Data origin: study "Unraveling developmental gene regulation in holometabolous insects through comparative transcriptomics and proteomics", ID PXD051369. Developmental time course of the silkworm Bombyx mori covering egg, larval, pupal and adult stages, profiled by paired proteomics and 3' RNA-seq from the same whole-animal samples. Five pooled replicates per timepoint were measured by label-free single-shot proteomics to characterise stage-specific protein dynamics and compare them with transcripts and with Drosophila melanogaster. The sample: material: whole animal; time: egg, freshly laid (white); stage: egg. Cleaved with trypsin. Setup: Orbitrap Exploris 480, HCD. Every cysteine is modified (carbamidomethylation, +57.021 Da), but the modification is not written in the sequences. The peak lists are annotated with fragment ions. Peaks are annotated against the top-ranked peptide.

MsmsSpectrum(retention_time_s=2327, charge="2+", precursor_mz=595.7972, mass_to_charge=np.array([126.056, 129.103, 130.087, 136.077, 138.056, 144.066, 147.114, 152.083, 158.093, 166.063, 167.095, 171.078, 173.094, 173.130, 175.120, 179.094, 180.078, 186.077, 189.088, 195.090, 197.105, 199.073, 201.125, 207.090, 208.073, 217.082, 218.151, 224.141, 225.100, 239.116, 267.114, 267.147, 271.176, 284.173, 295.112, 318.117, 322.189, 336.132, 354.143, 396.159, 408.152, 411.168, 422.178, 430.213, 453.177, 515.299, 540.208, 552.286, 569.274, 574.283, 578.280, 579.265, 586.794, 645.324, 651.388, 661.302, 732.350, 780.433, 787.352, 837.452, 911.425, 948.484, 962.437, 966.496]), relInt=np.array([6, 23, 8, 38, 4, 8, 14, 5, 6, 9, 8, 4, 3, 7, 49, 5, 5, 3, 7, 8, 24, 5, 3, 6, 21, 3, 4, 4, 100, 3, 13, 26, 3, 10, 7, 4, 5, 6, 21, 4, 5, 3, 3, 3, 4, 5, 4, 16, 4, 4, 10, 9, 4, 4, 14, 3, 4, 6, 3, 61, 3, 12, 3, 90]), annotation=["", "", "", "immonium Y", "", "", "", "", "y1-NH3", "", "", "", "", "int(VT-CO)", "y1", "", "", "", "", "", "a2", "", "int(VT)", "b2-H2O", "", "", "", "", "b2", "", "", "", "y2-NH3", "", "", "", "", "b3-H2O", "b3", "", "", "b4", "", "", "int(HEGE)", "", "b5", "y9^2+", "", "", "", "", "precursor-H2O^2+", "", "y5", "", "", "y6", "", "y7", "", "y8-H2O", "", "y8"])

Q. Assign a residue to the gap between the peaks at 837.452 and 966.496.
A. With a residue mass of 129.043, glutamate (E) matches the gap of 129.044.

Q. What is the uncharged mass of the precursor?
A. 1189.580 Da, obtained as 2 × (m/z − 1.00728).

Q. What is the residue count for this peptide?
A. The peptide has 10 residues.

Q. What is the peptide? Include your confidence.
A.
1) SHEGEVTYIR (confidence 0.99)

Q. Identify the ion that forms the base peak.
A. m/z 225.100 is b2: the first 2 residues (SH), charge 1+.